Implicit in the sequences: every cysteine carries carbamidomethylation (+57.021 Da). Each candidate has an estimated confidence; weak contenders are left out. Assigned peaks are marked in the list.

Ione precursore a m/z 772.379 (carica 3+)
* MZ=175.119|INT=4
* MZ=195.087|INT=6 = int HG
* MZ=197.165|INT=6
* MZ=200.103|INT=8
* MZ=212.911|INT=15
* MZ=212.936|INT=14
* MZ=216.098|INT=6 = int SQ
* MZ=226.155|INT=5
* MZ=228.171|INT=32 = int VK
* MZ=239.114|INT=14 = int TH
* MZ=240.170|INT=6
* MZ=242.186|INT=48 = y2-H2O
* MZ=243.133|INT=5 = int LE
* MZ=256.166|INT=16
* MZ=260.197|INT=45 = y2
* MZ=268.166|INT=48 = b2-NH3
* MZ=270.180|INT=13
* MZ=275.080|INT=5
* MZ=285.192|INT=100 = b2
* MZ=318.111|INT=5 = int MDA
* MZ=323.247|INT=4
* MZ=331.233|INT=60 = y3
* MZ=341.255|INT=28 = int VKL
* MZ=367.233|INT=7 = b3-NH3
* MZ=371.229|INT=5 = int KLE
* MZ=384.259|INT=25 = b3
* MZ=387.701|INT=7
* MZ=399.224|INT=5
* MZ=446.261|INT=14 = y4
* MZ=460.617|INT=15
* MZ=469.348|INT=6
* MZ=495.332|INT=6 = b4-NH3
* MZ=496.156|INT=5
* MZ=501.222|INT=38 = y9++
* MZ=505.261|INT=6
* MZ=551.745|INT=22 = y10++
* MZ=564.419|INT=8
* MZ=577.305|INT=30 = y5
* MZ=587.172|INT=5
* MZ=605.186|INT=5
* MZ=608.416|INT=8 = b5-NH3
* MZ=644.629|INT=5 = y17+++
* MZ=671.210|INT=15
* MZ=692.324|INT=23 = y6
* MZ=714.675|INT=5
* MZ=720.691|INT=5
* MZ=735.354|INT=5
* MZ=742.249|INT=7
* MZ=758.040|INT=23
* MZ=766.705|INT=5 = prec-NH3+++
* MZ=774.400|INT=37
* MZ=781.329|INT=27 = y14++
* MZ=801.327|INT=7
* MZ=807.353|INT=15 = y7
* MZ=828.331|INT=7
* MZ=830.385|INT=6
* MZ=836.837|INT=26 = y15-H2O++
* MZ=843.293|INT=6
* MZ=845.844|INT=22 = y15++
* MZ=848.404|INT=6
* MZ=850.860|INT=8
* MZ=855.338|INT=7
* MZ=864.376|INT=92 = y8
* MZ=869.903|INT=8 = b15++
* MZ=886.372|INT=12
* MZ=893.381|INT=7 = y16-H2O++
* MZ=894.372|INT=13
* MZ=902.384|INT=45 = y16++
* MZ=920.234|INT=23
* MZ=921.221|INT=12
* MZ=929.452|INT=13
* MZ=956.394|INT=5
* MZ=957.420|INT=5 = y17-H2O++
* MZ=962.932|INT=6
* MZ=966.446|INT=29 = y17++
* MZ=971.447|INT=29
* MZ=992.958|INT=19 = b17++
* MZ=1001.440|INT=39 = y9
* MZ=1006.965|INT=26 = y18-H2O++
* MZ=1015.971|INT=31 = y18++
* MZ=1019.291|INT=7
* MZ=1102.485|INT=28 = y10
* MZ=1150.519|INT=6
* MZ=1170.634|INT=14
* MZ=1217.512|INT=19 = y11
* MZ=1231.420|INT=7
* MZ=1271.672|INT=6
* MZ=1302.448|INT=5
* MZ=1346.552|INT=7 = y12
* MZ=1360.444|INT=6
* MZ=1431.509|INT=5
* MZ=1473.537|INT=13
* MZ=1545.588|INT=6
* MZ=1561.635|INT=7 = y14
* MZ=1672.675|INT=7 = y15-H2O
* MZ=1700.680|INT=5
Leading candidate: IK[+43.0058]VKLESQEDTHGDDMDALK
Est. probability: 80%
Other contenders: [+43.0058]-IKVKLESQEDTHGDDMDALK 10%
Protein's organism: Dreissena polymorpha; Measured neutral mass: 2314.115 Da

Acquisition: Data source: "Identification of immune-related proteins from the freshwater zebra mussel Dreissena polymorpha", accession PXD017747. Origin (species): Dreissena polymorpha. Proteins were digested with trypsin. The experiment used Q Exactive HF as its mass spectrometer.